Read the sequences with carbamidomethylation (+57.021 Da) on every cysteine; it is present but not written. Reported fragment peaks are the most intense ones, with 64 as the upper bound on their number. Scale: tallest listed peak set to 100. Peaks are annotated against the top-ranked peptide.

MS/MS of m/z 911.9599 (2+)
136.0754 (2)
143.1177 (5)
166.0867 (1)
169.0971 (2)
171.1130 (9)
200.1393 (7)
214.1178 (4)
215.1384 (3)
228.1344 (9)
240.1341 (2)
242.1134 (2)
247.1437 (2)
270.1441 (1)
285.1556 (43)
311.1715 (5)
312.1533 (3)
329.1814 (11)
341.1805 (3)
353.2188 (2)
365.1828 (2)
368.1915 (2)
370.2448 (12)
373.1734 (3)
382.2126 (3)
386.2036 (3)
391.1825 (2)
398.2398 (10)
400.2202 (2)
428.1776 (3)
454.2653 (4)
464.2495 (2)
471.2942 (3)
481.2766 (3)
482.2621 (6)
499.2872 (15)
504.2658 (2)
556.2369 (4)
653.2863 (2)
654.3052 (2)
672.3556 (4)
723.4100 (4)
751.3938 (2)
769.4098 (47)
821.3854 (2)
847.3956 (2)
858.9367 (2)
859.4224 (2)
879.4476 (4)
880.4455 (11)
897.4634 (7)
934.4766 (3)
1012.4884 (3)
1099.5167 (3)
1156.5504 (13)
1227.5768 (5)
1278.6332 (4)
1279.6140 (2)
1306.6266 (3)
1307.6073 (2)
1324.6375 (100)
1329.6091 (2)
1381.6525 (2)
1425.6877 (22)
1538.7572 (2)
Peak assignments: 391.1825: y3 +S(fo)EK, 504.2658: y4 +L, 672.3556: y6 +PA, 769.4098: y7 +P, 897.4634: y8 +Q, 1012.4884: y9 +D, 1099.5167: y10 +S, 1156.5504: y11 +G, 1227.5768: y12 +A, 1324.6375: y13 +P, 1425.6877: y14 +T, 1538.7572: y15 +I, 171.1130: b2 +AV, 285.1556: b3 +N, 398.2398: b4 +I, 499.2872: b5 +T, 373.1734: y3-H2O, 751.3938: y7-H2O, 879.4476: y8-H2O, 880.4455: y8-NH3, 1306.6266: y13-H2O, 1307.6073: y13-NH3, 654.3052: y13-NH3²⁺, 481.2766: b5-H2O, 482.2621: b5-NH3, 143.1177: a2, 370.2448: a4, 471.2942: a5, 169.0971: internal PA, 200.1393: internal NI-CO, 214.1178: internal VN, 215.1384: internal IT, 228.1344: internal NI, 270.1441: internal TPA, 311.1715: internal NIT-H2O, 329.1814: internal NIT, 428.1776: internal SDQP, 556.2369: internal PAGSDQ
Proposed peptide: AVNITPAGSDQPPALS(fo)EK (90%)
Mods: formylation on S16; Monoisotopic mass: 1821.9109 Da; Explained intensity: 87%; Bond coverage: 13 of 17; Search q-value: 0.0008; Protein match: OPT oligopeptide transporter (SMACR_03063, A0A8S8ZU29); Position in protein: 9-26; Precursor neutral mass: 1821.905 Da

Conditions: Organism(s): Sordaria macrospora. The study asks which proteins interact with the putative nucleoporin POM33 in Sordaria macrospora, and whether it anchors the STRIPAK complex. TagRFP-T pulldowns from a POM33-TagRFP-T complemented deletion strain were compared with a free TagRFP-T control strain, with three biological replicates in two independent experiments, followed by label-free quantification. Mycelium grown 3 d in liquid BMM; anti-TagRFP-T immunoprecipitation on Protein G Dynabeads; SDS-PAGE, lanes cut into 4 pieces, tryptic in-gel digestion, C18 StageTips; nanoLC C18 94 min gradient, Q Exactive HF, top10 HCD DDA; MaxQuant LFQ. Sample conditions: material: mycelium; medium: biomalt maize medium (BMM), liquid; time: 3 days growth; extract: anti-TagRFP-T pulldown, in-gel tryptic digest. Digested with trypsin. Source instrument: Q Exactive HF. Processing: isotope clusters collapsed and converted to charge 1; other peaks left as measured.